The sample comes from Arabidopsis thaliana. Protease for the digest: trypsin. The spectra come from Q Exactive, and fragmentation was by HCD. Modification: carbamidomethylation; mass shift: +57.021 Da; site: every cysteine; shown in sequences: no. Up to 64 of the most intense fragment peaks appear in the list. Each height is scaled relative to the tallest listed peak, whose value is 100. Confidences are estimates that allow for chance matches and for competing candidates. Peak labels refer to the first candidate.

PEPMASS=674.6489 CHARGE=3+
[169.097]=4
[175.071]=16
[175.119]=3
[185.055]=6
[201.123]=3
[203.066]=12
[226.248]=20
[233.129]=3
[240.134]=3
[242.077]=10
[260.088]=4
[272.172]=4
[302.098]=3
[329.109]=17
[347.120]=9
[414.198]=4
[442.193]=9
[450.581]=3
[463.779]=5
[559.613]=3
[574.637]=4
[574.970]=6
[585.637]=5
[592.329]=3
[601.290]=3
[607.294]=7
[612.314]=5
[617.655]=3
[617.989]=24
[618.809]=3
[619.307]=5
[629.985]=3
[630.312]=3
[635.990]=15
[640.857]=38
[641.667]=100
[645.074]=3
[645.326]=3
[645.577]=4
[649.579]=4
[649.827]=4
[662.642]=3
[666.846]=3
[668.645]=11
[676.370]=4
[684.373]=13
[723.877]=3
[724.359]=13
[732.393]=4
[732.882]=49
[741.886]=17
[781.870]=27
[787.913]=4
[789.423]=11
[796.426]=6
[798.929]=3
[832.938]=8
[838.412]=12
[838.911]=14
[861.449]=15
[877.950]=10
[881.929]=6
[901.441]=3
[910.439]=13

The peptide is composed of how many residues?
18 residues in total.

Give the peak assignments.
{"y1 +R": 175.119, "y2 +P": 272.172, "y8++": 463.779, "y10++ +QE": 592.329, "y11++ +P": 640.857, "y12++ +S[Phospho]": 724.359, "y13++ +D": 781.870, "y14++ +I": 838.412, "y15++ +S": 881.929, "y16++ +G": 910.439, "y16+++": 607.294, "b2 +DS": 203.066, "b3 +G": 260.088, "b4 +S": 347.120, "y13-H3PO4++": 732.882, "y14-H3PO4++": 789.423, "y15-H3PO4++": 832.938, "y16-H3PO4++": 861.449, "y16-H2O++": 901.441, "b2-H2O": 185.055, "b3-H2O": 242.077, "b4-H2O": 329.109, "b5-H2O": 442.193, "a2": 175.071, "precursor-H2O+++": 668.645, "int SI": 201.123, "y14++ M+1": 838.911}

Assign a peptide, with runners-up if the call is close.
#1 DSGSIDS[Phospho]PQEQGLTVRPR, 0.99